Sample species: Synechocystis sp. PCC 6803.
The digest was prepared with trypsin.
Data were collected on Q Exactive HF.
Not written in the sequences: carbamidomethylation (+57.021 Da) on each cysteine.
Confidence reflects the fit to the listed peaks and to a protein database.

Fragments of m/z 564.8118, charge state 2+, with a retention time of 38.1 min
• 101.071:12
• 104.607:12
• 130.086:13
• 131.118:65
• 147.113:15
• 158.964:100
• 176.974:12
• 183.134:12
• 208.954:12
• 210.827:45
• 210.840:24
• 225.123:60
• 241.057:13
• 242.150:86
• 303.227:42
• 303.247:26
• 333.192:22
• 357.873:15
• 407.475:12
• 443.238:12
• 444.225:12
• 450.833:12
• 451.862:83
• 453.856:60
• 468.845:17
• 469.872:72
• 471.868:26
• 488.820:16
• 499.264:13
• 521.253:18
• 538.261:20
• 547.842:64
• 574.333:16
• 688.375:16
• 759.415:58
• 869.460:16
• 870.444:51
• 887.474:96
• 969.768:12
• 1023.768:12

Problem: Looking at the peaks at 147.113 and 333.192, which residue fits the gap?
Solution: A gap of 186.079 fits tryptophan (W), residue mass 186.079.

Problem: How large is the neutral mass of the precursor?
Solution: The m/z less the proton mass (1.00728), all multiplied by 2, is 1127.609 Da.

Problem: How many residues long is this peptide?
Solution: 9 residues.

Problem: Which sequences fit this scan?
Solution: LQQANLQWK
Confidence: 99%
Alternatives: none

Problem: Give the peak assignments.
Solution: Q immonium (101.071), y1-NH3 (130.086), y1 (147.113), b2-NH3 (225.123), b2 (242.150), y2 (333.192), y3-H2O (443.238), y3-NH3 (444.225), b5-NH3 (538.261), y4 (574.333), y5 (688.375), y6 (759.415), y7-NH3 (870.444), y7 (887.474)

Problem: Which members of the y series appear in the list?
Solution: y1, y2, y4, y5, y6 and y7.

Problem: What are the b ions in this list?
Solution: b2.

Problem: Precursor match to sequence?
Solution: The theoretical value, m/z 564.8116, yields a relative error of +0.3 ppm.

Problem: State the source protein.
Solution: Large ribosomal subunit protein bL28 (rpmB, P72851), residues 28 to 36.